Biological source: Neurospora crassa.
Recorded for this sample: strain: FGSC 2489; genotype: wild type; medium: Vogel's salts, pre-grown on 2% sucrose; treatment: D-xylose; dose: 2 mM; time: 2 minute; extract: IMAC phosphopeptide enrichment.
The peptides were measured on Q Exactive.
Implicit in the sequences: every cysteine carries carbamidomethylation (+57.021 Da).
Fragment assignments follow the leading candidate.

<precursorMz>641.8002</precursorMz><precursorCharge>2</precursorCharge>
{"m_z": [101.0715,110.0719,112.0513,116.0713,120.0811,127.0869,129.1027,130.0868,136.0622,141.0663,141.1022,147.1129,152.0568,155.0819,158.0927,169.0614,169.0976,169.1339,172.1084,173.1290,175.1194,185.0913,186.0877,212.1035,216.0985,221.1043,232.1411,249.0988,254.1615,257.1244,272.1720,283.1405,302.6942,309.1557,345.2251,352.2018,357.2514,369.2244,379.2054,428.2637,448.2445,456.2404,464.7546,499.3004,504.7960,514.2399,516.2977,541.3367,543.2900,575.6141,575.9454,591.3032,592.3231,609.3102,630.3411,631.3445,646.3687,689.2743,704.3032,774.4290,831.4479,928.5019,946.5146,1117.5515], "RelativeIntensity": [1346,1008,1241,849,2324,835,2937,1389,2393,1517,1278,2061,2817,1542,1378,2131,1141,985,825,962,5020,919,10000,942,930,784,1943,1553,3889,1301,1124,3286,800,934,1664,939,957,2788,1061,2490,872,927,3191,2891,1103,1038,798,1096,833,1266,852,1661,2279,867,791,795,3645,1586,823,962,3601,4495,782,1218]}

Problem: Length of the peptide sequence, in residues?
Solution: Residues: 12.

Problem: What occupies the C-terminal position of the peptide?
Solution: R (arginine).

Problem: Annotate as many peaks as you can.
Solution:
mz,ion
175.1194,y1
232.1411,y2
345.2251,y3
186.0877,b2
257.1244,b3
428.2637,y4-H3PO4
499.3004,y5-H3PO4
646.3687,y6-H3PO4
774.4290,y7-H3PO4
831.4479,y8-H3PO4
928.5019,y9-H3PO4
464.7546,y9-H3PO4^2+
169.0614,b2-NH3
158.0927,a2
127.0869,int PG-CO
141.1022,int AP-CO
155.0819,int PG
169.0976,int AP
283.1405,int NAP
101.0715,imm Q
120.0811,imm F

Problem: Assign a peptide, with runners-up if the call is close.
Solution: ANAPGQFAT(+79.97)LGR (0.99)